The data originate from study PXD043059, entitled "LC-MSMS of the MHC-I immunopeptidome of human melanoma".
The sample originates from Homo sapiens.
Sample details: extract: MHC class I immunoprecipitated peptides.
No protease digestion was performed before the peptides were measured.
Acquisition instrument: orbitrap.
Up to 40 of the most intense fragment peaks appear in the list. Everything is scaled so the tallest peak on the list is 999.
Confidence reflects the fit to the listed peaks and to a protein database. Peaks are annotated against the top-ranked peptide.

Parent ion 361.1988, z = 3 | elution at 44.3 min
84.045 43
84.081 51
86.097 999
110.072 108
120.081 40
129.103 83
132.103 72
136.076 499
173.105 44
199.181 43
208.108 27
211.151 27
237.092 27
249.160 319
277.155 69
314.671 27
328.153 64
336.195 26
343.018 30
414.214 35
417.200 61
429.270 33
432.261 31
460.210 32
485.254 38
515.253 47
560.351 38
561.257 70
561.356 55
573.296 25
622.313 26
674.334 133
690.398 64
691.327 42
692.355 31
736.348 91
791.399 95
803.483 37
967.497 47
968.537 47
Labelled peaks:
* 132.103 = y1
* 692.355 = y6
* 277.155 = b2
* 674.334 = y6-H2O
* 249.160 = a2
* 414.214 = int(YIH)
* 485.254 = int(YIHA)
* 86.097 = L/I immonium
* 110.072 = H immonium
* 136.076 = Y immonium
Plausible peptides:
1) IYIHAHNTI (0.90)
Molecular formula: C50H76N14O13
Theoretical neutral mass: 1080.5716 Da
Error: +2.7 ppm
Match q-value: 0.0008
Protein match: Inhibitor of nuclear factor kappa-B kinase subunit epsilon (IKBKE, Q14164)
Position in protein: 324-332
Observed mass: 1080.575 Da
Residues whose order the peaks leave open: I1-Y2, H4-T8